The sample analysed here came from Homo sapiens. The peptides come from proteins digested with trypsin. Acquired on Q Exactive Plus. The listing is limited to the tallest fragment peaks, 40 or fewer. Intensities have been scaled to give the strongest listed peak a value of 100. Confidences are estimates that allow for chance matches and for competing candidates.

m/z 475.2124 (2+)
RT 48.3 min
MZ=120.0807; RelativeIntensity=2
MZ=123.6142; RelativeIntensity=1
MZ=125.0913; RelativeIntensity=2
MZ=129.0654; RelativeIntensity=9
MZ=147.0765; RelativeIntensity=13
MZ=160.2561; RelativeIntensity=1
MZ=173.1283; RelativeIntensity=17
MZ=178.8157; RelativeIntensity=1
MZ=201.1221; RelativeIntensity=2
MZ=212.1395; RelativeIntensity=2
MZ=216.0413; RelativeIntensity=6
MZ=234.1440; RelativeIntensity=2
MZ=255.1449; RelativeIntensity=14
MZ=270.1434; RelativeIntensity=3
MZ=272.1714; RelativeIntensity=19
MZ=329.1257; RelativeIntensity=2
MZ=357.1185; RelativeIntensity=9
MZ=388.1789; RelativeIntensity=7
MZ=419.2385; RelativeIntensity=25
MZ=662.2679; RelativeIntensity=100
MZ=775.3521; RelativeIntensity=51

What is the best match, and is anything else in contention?
SSLY[Phospho]FPR (0.99)

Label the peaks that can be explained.
120.0807 [F immonium]; 147.0765 [a2]; 173.1283 [SL-CO internal]; 201.1221 [SL internal]; 216.0413 [Y(ph) immonium]; 255.1449 [y2-NH3]; 270.1434 [b3-H2O]; 272.1714 [y2]; 329.1257 [LY[Phospho]-CO internal]; 357.1185 [LY[Phospho] internal]; 388.1789 [y5++]; 419.2385 [y3]; 662.2679 [y4]; 775.3521 [y5]

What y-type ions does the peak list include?
y2, y3, y4 and y5.